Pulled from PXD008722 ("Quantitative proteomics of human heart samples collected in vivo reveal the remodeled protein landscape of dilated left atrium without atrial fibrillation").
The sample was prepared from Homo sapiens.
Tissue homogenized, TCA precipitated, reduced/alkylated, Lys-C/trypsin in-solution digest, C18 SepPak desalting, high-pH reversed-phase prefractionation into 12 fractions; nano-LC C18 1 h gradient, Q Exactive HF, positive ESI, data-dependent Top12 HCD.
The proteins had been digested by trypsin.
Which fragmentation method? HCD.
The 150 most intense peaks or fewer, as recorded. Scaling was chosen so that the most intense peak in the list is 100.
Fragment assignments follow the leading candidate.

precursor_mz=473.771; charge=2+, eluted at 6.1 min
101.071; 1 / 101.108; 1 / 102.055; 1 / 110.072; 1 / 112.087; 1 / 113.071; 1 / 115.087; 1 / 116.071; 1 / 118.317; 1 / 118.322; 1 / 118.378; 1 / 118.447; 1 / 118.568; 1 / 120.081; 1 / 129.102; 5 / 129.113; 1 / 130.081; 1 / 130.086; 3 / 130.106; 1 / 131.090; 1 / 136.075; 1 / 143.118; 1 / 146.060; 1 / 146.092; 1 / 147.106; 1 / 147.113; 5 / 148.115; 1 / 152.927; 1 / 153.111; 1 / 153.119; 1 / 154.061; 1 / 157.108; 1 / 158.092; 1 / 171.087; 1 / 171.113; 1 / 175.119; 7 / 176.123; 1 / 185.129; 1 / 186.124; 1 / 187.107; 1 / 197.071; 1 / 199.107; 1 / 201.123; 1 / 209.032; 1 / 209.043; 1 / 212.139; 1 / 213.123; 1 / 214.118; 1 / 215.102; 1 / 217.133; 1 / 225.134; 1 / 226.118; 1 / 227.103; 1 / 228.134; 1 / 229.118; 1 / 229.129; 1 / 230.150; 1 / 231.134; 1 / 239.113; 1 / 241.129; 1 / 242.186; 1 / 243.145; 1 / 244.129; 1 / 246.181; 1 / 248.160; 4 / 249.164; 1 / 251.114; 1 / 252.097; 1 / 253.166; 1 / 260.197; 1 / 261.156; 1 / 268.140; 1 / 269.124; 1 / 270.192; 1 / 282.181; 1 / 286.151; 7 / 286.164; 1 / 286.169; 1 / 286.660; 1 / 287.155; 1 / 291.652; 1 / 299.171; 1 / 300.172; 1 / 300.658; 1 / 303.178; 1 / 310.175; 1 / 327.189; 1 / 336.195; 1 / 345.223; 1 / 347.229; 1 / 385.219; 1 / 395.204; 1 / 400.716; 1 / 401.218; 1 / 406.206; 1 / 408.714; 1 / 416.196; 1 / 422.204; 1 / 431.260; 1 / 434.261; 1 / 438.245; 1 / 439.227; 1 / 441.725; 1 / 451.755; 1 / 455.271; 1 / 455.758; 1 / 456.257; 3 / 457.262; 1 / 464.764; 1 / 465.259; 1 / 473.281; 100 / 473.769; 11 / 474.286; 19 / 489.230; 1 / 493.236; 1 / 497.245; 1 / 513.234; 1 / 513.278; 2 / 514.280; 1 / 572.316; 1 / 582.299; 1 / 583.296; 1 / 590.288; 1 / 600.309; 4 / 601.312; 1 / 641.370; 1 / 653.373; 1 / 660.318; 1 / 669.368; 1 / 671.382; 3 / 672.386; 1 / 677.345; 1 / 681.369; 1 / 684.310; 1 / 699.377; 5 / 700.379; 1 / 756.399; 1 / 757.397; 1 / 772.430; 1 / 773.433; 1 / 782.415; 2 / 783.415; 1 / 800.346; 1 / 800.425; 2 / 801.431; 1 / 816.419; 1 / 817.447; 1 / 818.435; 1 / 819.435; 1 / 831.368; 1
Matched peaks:
101.07  imm. Q
101.11  imm. K
112.09  imm. R-NH3
129.10  y_1-H2O
129.11  imm. R
130.09  y_1-NH3
131.09  y_1-NH3+i
147.11  y_1
148.12  y_1+i
230.15  y_2-H2O
231.13  y_2-NH3
248.16  y_2
249.16  y_2+i
253.17  b_2-NH3
270.19  b_2
291.65  b_5-H2O^2
300.66  b_5^2
347.23  y_3
400.72  b_7^2
401.22  b_7^2+i
408.71  y_7-NH3^2
434.26  y_4
464.76  prec-H2O^2
465.26  prec-NH3^2
473.77  prec^2
513.28  b_4
514.28  b_4+i
572.32  a_5
582.30  b_5-H2O
600.31  b_5
601.31  b_5+i
660.32  y_6-NH3
671.38  a_6
672.39  a_6+i
677.35  y_6
681.37  b_6-H2O
699.38  b_6
700.38  b_6+i
772.43  a_7
773.43  a_7+i
782.42  b_7-H2O
783.42  b_7-H2O+i
800.43  b_7
801.43  b_7+i
816.42  y_7-NH3
Putative peptide: IRQDSVTK
Estimated probability: 95%
Modifications: none
Monoisotopic mass: 945.5243 Da
Cleavages seen: 5 of 7
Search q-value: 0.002
Protein's organism: Homo sapiens
Observed mass: 945.527 Da